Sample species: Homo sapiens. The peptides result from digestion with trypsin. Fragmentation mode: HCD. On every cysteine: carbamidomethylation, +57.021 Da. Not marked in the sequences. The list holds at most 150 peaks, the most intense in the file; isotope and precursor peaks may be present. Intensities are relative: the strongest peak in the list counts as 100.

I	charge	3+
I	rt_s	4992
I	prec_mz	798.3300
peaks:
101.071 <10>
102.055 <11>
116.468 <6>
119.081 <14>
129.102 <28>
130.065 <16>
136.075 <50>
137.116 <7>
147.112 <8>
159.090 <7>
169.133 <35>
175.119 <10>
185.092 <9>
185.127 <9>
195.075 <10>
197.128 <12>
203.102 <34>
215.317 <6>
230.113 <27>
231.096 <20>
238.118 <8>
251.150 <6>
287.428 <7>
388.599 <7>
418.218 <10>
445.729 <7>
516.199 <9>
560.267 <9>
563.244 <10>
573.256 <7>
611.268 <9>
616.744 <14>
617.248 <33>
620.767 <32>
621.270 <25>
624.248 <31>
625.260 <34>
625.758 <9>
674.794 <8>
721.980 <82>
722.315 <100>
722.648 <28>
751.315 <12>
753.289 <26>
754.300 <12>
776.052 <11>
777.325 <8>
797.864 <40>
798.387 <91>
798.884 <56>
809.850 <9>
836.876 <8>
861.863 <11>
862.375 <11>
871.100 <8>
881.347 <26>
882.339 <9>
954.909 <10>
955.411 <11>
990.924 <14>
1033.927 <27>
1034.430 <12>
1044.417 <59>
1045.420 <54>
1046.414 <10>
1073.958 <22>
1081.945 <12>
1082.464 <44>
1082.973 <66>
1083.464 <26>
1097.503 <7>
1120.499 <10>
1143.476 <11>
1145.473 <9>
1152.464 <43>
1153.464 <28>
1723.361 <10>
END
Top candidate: TQSGNHPEDWPVYQEGCMEK isolated at M+1 (very likely)
Chemical formula: C101H146N28O36S2; Explained intensity: 36%; Bond coverage: 9 of 19; Taxon: Homo sapiens
Identified fragments: imm(Q) (101.071), imm(E) (102.055), y1-18 (129.102), imm(Y) (136.075), y1 (147.112), imm(W) (159.090), b2 (230.113), y9-18^2 (563.244), b11-17^2 (616.744), b11-17^2+i (617.248), y10^2 (620.767), y10^2+i (621.270), y5 (624.248), b6 (625.260), b12^2 (674.794), y6 (753.289), y7 (881.347), y8 (1044.417), y8+i (1045.420), y18^2 (1081.945), y9 (1143.476), b10 (1152.464), b10+i (1153.464)